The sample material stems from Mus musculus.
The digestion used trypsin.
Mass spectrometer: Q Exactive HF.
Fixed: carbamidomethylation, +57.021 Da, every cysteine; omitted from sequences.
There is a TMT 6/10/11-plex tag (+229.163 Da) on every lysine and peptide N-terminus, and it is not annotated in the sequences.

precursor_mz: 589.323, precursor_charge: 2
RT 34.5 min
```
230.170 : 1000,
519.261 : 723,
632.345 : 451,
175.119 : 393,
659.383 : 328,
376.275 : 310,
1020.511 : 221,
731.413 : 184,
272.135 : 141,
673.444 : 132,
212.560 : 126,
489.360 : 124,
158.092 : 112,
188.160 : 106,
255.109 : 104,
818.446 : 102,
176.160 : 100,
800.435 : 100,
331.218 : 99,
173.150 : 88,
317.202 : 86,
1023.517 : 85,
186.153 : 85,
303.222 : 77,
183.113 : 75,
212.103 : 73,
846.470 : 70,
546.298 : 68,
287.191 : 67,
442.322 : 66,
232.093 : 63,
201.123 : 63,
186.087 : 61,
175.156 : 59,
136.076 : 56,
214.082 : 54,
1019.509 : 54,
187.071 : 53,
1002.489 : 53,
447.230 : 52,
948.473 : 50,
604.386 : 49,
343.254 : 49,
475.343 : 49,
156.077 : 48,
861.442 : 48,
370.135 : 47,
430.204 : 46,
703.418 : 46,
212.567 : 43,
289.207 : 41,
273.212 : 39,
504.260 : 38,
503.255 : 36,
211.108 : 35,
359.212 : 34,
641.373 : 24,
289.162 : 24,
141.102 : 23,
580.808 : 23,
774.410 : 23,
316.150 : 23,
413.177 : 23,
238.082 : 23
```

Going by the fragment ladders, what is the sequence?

The 2+ precursor at m/z 589.323 corresponds to a neutral mass of 1176.631 Da.

y fragments, read from the C-terminus, starting with one water and one proton (19.018):
y1 175.119: +156.101 = R
y2 289.162: +114.043 = N
y4 447.230: +158.068 = maybe A + S, or G + T; order not shown
y5 546.298: +99.068 = V
y6 659.383: +113.085 = L/I
y7 774.410: +115.027 = D
y8 861.442: +87.032 = S
The whole peptide (MH+) lies 316.20 above the last y ion, matching S with the terminal +229.16

The b series is read from the N-terminus and starts from a proton (1.007):
b1 317.202: +316.195 = S with the terminal +229.16
b3 519.261: +202.059 = maybe A + M, or D + S; order not shown
b4 632.345: +113.084 = L/I
b5 731.413: +99.068 = V
b6 818.446: +87.033 = S
Subtracting water and the last b ion from MH+: 341.18 = an unresolved gap

Given the precursor mass, the b ion at 818.446 and the y ion at 289.162 break bonds that are 71.04 apart: A

The match is the peptide SSDLVSANR. Its calculated mass is 1176.630 Da. The ladders do not distinguish L from I.

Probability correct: 99%
Peak annotations: 230.170 = tag ion; 519.261 = b3; 632.345 = b4; 175.119 = y1; 659.383 = y6; 731.413 = b5; 272.135 = y2-NH3; 158.092 = y1-NH3; 818.446 = b6; 800.435 = b6-H2O; 317.202 = b1; 546.298 = y5; 186.087 = int AN; 447.230 = y4; 861.442 = y8; 430.204 = y4-NH3; 703.418 = a5; 289.207 = a1; 641.373 = y6-H2O; 289.162 = y2; 580.808 = parent-NH3^2+; 774.410 = y7; 316.150 = int SDL